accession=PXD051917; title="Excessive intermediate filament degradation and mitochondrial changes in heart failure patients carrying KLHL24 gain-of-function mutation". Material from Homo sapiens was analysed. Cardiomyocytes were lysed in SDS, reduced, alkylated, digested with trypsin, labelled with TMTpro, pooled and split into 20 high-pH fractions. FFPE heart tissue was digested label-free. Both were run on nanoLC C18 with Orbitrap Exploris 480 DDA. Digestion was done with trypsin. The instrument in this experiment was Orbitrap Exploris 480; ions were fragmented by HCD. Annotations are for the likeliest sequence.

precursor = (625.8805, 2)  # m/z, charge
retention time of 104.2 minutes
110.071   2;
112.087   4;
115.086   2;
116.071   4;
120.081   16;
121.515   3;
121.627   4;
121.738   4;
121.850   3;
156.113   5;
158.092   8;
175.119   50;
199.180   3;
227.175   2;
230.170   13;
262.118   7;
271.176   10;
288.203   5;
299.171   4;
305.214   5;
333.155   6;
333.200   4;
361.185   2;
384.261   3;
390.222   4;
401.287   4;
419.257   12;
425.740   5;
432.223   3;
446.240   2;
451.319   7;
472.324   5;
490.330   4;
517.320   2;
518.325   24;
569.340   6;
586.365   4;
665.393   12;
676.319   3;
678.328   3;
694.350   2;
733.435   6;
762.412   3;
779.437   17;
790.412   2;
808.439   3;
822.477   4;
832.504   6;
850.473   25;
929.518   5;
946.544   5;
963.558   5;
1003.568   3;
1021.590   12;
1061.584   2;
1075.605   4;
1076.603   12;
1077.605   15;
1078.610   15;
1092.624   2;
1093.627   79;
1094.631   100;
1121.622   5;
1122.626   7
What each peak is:
- y1, 175.119
- y2, 288.203
- y3, 401.287
- y4, 472.324
- y5, 586.365
- y6, 733.435
- y7, 832.504
- b1, 419.257
- b2, 518.325
- b3, 665.393
- b4, 779.437
- b5, 850.473
- b6, 963.558
- y1-NH3, 158.092
- y2-NH3, 271.176
- y3-NH3, 384.261
- y5-NH3, 569.340
- b4-NH3, 762.412
- a2, 490.330
- a5, 822.477
- internal NAL, 299.171
- internal FNA, 333.155
- internal VFN, 361.185
- internal VFNA, 432.223
- internal FNAL, 446.240
- imm(R-NH3), 112.087
- imm(F), 120.081
- intact tag, 305.214
Possible identities:
1. (+304.21)-NVFNALIR - firm, 99%
Molecular formula: C51[13C]7H96N14[15N]2O14; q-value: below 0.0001; Protein: Mitochondrial 2-oxoglutarate/malate carrier protein (SLC25A11, Q02978); Residues: 163-170; Taxon: Homo sapiens; Measured neutral mass: 1249.746 Da; Stretches of unproven order: none